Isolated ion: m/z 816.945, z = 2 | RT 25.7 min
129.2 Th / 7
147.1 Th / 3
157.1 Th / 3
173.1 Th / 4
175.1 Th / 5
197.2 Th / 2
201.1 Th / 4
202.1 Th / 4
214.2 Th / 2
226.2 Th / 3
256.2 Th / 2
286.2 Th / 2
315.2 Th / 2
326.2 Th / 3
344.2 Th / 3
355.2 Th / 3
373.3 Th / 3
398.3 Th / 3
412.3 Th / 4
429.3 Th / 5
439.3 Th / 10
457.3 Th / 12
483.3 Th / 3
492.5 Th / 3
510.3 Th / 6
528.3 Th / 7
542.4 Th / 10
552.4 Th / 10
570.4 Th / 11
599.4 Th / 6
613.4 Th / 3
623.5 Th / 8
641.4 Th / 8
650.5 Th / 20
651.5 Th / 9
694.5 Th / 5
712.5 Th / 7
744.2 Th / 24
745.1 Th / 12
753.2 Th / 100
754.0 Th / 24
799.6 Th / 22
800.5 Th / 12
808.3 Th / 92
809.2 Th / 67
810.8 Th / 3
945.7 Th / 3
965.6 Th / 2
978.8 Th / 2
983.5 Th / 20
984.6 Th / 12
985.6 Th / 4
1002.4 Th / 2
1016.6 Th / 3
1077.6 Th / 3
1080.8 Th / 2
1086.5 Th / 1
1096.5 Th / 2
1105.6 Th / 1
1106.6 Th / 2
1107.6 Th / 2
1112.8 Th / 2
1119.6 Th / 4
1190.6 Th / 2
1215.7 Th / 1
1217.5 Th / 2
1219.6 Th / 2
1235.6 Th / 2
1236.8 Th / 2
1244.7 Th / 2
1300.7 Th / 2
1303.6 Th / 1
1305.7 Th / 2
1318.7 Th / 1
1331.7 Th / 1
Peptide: QLREQVNDLFSRK
Estimated confidence: 99%
Mods: none
Elemental formula: C70H117N23O22
Calculated mass: 1631.8744 Da
Backbone bonds with an ion: 6 of 12
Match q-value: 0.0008
Order not fixed by the main ion series: L2-R3, Q5-D8, F10-R12
Peak labels: 147.1 [y1] | 650.5 [y5] | 1106.6 [y9] | 1235.6 [y10] | 753.2 [y12++] | 398.3 [b3] | 983.5 [b8] | 1096.5 [b9] | 129.2 [y1-H2O] | 286.2 [y2-NH3] | 373.3 [y3-NH3] | 510.3 [b4-NH3] | 965.6 [b8-H2O] | 214.2 [a2] | 744.2 [b12++ or y12-H2O++] | 808.3 [p-H2O++] | 651.5 [y5 iso1] | 984.6 [b8 iso1] | 1107.6 [y9 iso1] | 1236.8 [y10 iso1]

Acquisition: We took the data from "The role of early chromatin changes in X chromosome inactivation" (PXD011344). Sampled organism(s): Mus musculus. Conditions of this sample: strain: TX1072 female embryonic stem cell line or derived clone; material: embryonic stem cell nuclear extract; extract: anti-FLAG immunoprecipitation, on-bead digest. Proteins were subjected to digestion with trypsin. For these measurements the instrument was Orbitrap Fusion and fragmentation was done by HCD. Expect fragment mass errors of up to 0.5 m/z.